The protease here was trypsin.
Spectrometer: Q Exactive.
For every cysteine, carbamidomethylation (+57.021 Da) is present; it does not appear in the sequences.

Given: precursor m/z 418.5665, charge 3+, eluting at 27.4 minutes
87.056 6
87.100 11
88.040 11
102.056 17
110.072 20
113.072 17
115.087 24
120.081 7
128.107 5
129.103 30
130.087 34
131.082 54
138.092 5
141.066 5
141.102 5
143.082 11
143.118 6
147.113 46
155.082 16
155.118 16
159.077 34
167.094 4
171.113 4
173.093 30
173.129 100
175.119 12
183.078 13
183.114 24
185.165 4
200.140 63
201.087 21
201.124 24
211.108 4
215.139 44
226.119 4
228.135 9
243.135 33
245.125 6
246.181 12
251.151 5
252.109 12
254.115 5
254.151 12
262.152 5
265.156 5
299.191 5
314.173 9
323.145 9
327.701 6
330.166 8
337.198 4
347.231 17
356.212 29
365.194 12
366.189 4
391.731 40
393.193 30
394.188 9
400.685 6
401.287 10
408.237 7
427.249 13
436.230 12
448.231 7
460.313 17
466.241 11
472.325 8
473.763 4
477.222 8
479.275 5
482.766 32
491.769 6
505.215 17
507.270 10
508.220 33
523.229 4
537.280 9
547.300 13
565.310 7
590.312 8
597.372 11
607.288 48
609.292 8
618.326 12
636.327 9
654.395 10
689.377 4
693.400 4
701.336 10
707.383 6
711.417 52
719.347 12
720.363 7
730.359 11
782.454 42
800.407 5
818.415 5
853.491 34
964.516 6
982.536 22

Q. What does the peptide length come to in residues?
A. The peptide is 13 residues long.

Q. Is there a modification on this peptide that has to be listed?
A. No.

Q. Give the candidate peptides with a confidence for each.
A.
* ASIEAAGGHLTVK: confident, 99%

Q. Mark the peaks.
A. 131.082 (a2), 711.417 (y7), 147.113 (y1), 782.454 (y8), 391.731 (y8^2), 853.491 (y9), 130.087 (y1-17), 159.077 (b2), 482.766 (y10-18^2), 129.103 (y1-18), 356.212 (y7^2), 982.536 (y10), 110.072 (immonium H), 102.056 (immonium E), 460.313 (y4), 347.231 (y3), 427.249 (y9^2), 254.151 (b3-18), 246.181 (y2), 365.194 (int GGHL), 252.109 (int GGH), 597.372 (y5), 654.395 (y6), 314.173 (int IEA), 323.145 (int AGGH), 330.166 (int SIE), 964.516 (y10-18), 491.769 (y10^2), 327.701 (y6^2), 299.191 (y5^2), 141.066 (b2-18), 693.400 (y7-18)

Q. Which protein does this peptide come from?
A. Eukaryotic translation initiation factor 2 subunit alpha (FUG_LOCUS356207, A0A2H3FK64, Gibberella zeae), residues 253 to 265.

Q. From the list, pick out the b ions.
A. b2.